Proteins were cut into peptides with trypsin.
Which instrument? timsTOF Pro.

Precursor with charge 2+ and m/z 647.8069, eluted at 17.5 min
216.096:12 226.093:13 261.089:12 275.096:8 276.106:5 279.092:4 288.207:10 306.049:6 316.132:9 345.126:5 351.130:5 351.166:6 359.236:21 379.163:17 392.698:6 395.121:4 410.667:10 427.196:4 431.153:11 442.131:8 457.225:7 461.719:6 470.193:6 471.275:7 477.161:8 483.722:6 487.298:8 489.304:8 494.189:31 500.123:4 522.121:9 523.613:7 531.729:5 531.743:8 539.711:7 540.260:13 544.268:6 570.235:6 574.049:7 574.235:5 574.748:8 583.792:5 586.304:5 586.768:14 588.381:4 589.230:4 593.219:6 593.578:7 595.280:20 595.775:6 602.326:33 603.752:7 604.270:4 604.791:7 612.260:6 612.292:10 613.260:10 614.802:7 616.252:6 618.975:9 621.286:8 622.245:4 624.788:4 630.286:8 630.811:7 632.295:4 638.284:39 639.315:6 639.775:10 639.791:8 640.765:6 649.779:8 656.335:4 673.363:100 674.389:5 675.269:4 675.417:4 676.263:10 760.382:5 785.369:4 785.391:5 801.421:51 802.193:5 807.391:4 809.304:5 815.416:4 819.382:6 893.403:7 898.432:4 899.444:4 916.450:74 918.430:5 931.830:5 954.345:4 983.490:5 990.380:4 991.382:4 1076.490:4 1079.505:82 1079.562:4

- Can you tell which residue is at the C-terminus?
  Arginine (R).

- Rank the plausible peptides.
  SQYDQADQALR (99%)

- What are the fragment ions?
  * 673.363 = y6
* 1079.505 = y9
* 916.450 = y8
* 801.421 = y7
* 602.326 = y5
* 494.189 = b4
* 359.236 = y3
* 595.280 = y10-H2O++
* 379.163 = b3
* 540.260 = y9++
* 216.096 = b2
* 288.207 = y2
* 676.263 = b6-NH3
* 531.743 = y9-NH3++
* 477.161 = b4-NH3
* 487.298 = y4
* 392.698 = y7-NH3++
* 351.166 = a3
* 595.775 = y10-NH3++
* 991.382 = b9-NH3 isotope
* 656.335 = y6-NH3
* 675.269 = b6-H2O
* 622.245 = b5
* 898.432 = y8-H2O
* 899.444 = y8-H2O isotope
* 990.380 = b9-NH3